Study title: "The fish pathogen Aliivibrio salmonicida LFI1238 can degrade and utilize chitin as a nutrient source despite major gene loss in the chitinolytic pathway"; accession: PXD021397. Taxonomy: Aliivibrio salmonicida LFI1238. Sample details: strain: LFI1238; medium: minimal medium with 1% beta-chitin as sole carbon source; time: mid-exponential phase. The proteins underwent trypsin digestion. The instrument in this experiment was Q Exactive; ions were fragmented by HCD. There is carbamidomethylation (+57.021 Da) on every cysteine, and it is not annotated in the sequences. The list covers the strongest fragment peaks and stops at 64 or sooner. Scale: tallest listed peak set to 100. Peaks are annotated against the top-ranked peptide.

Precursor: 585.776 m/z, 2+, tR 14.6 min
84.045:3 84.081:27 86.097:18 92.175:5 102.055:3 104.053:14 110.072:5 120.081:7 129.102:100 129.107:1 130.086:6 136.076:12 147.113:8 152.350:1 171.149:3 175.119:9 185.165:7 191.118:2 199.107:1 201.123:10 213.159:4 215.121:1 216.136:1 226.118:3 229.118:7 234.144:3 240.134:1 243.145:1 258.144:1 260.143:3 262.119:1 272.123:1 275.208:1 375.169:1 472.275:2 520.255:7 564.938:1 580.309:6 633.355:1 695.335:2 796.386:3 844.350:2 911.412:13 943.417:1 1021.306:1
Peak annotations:
84.045	E-H2O immonium
84.081	K-NH3 immonium
86.097	L/I immonium
102.055	E immonium
104.053	M immonium
136.076	Y immonium
175.119	y1
260.143	b2
375.169	b3
520.255	y8^2
580.309	y4
695.335	y5
796.386	y6
911.412	y7
Likeliest peptide: MKDTDYIER [99%]
Calculated mass: 1169.5387 Da
From protein: DNA gyrase subunit A (gyrA, B6EN41)
Organism: Aliivibrio salmonicida
Measured neutral mass: 1169.537 Da